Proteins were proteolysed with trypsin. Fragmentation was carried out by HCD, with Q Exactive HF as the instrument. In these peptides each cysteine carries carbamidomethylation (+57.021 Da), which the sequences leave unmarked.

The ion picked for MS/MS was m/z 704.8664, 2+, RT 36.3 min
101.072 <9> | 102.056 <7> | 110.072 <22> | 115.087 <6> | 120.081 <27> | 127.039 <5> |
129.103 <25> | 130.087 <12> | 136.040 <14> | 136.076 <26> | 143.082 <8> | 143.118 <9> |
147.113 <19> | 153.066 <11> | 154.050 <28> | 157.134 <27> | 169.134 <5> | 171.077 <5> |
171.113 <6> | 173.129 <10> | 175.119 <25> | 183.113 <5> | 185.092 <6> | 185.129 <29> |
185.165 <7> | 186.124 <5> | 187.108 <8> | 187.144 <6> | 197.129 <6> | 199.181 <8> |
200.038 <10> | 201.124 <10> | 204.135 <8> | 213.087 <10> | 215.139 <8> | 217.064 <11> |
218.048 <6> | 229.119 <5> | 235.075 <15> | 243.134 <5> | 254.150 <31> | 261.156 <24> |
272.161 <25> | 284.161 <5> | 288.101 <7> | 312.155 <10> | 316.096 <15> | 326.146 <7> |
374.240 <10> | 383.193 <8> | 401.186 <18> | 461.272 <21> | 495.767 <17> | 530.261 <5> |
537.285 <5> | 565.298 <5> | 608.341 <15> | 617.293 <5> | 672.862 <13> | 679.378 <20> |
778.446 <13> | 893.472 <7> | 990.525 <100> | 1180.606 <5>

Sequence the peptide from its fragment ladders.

Precursor at m/z 704.8664 and 2+, hence neutral mass 1407.718 Da.

Take water plus a proton (19.018) as the start and read the y series from the C-terminus:
y1 147.113: +128.095 = K
y2 204.135: +57.022 = G
y3 261.156: +57.021 = G
y4 374.240: +113.084 = L/I
y5 461.272: +87.032 = S
y6 608.341: +147.069 = F
y7 679.378: +71.037 = A
y8 778.446: +99.068 = V
y9 893.472: +115.026 = D
y10 990.525: +97.053 = P
MH+ - last y ion: 418.20 = a gap that this step does not resolve

The b-ion series, read from the N-terminus, with a start of 1.007 (one proton):
b2 185.129: +184.122 = perhaps A + L/I (order unknown)
b3 272.161: +87.032 = S

From b 272.161, y 990.525 and the neutral mass: 147.05 = M(+15.99)

What the steps support is [184.122 Da]SM[Oxidation]PDVAFSLGGK; they leave the rest open. Any L could be I.

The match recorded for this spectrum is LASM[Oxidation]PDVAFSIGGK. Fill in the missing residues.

LA weighs 184.121, for the gap of 184.122.
The whole peptide comes to 1407.707 Da, against 1407.718 measured.

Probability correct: 99%
Peak identities: 120.081 immonium F; 129.103 y1-H2O; 130.087 y1-NH3; 143.118 int VA-CO; 147.113 y1; 157.134 a2; 171.113 int VA; 173.129 int SI-CO; 183.113 int SI-H2O; 185.092 int PD-CO; 185.129 b2; 186.124 y2-H2O; 187.108 y2-NH3; 201.124 int SI; 204.135 y2; 213.087 int PD; 217.064 int SM[Oxidation]-H2O; 235.075 int SM[Oxidation]; 254.150 b3-H2O; 261.156 y3; 272.161 b3; 312.155 int PDV; 374.240 y4; 383.193 int PDVA; 401.186 b4-H2O; 461.272 y5; 495.767 y10++; 530.261 int PDVAF; 608.341 y6; 617.293 int PDVAFS; 672.862 prec-CH4SO++; 679.378 y7; 778.446 y8; 893.472 y9; 990.525 y10